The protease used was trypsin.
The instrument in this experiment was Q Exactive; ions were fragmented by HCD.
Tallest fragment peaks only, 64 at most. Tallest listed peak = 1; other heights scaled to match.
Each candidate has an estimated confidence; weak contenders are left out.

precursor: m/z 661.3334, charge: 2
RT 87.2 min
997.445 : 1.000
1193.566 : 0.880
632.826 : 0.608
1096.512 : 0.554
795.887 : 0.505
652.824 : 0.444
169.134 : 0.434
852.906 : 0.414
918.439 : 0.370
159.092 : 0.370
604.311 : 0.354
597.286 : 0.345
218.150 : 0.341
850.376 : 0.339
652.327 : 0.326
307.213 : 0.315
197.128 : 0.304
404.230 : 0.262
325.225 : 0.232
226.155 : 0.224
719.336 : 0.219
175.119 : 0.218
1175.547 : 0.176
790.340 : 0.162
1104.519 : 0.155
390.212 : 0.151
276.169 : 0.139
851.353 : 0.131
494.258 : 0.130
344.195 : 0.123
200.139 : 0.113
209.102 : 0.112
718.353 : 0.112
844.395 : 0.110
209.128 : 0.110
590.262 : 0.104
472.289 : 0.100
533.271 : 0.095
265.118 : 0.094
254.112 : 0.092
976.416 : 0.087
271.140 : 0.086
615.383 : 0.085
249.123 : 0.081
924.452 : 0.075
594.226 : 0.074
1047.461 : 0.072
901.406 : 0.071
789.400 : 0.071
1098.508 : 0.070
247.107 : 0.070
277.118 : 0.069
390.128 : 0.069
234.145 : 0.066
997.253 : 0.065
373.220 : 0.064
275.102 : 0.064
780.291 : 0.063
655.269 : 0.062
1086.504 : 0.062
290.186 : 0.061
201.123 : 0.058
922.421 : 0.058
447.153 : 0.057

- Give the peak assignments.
  159.092 imm(W)
169.134 internal PV-CO
197.128 internal PV
200.139 y2-H2O
201.123 y2-NH3
209.128 b2-NH3
218.150 y2
226.155 b2
307.213 b3-H2O
325.225 b3
344.195 internal PVF
404.230 y3
447.153 internal MDAE
472.289 b4
533.271 y4
590.262 internal PVFMD
597.286 y10++
604.311 y5
652.327 p-H2O++
652.824 p-NH3++
718.353 b6
719.336 y6
789.400 b7
850.376 y7
901.406 b8-NH3
918.439 b8
997.445 y8
1086.504 b9-H2O
1096.512 y9
1104.519 b9
1175.547 b10
1193.566 y10

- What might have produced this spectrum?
  KPVFMDAEWAK
Confidence: secure

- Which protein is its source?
  SCP2 domain-containing protein (aq_026, O66445), residues 17 to 27.